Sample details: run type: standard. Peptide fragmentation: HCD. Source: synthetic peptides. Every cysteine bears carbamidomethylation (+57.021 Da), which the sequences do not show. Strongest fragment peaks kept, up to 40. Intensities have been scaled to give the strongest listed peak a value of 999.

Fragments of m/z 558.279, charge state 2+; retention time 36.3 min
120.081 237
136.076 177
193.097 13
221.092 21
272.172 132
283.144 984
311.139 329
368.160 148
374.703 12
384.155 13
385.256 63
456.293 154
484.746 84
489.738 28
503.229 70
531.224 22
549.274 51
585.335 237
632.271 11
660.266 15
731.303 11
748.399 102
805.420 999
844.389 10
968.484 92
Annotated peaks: {"y2": 272.172, "y3": 385.256, "y4": 456.293, "y5": 585.335, "y6": 748.399, "y6++": 374.703, "y7": 805.420, "y8": 968.484, "y8++": 484.746, "b2": 311.139, "b3": 368.160, "b4": 531.224, "b5": 660.266, "b6": 731.303, "b7": 844.389, "a2": 283.144, "a4": 503.229, "a5": 632.271, "p-H2O++": 549.274, "internal YG-CO": 193.097, "internal YG": 221.092, "internal YGY": 384.155, "immonium F": 120.081, "immonium Y": 136.076}
Shortlist:
  FYGYEALPR, 99%
Modified residues: none | Formula: C54H74N12O14 | Monoisotopic mass: 1114.5447 Da | Cleavages seen: 7 of 8